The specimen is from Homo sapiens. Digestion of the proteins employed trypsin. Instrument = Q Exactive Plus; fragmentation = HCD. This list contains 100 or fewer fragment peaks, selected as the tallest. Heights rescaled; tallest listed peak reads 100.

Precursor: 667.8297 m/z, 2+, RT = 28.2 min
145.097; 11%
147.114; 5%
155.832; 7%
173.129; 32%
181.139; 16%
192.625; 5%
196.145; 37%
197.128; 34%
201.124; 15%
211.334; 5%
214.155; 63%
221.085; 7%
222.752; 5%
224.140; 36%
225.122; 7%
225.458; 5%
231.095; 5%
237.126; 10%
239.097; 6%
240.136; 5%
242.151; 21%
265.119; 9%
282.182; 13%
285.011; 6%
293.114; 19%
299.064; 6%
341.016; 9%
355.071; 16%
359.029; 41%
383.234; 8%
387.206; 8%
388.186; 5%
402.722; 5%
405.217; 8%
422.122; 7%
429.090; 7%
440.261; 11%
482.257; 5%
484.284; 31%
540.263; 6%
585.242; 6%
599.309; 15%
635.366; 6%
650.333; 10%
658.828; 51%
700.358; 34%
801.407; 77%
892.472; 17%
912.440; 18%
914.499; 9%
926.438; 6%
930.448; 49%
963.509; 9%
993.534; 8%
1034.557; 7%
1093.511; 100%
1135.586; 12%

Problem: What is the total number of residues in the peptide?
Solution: It has 11 residues.

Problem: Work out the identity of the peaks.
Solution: 181.139 y1 | 214.155 a2 | 224.140 b2-H2O | 225.122 b2-NH3 | 242.151 b2 | 265.119 int YE-CO | 293.114 int YE | 383.234 y3 | 387.206 b3-H2O | 388.186 b3-NH3 | 405.217 b3 | 484.284 y4 | 599.309 y5 | 658.828 p-H2O 2+ | 700.358 y6 | 801.407 y7 | 912.440 y8-H2O | 930.448 y8 | 1093.511 y9

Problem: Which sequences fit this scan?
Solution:
1) QLYETTDTTTR(+6) (0.99)

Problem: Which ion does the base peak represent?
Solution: The peak at m/z 1093.511 belongs to y9, i.e. the last 9 residues (YETTDTTTR), charge 1+.